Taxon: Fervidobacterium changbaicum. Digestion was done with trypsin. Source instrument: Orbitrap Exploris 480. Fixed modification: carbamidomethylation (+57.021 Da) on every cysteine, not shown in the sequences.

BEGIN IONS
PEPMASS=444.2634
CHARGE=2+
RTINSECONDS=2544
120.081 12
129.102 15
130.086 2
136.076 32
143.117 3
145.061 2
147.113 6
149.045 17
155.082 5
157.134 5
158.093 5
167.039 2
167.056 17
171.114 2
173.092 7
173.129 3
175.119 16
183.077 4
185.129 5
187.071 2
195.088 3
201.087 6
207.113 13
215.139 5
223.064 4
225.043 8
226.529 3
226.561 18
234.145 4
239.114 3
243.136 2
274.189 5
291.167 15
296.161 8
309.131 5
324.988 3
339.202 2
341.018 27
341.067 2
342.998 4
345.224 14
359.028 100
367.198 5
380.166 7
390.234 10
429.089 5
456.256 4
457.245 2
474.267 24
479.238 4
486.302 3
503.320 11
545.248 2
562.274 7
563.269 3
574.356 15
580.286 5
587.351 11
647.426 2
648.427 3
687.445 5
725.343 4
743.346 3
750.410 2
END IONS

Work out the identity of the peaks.
129.102 y1-H2O, 130.086 y1-NH3, 147.113 y1, 173.092 a2, 183.077 b2-H2O, 201.087 b2, 234.145 y2, 291.167 y3, 296.161 b3-H2O, 367.198 b4-H2O, 390.234 y4, 503.320 y5, 574.356 y6, 687.445 y7

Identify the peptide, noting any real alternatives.
EALALVGSK
How sure: confident

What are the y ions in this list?
y1, y2, y3, y4, y5, y6 and y7.

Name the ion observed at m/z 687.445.
The peak at m/z 687.445 is the ion y7, which here means the last 7 residues (LALVGSK), charge 1+.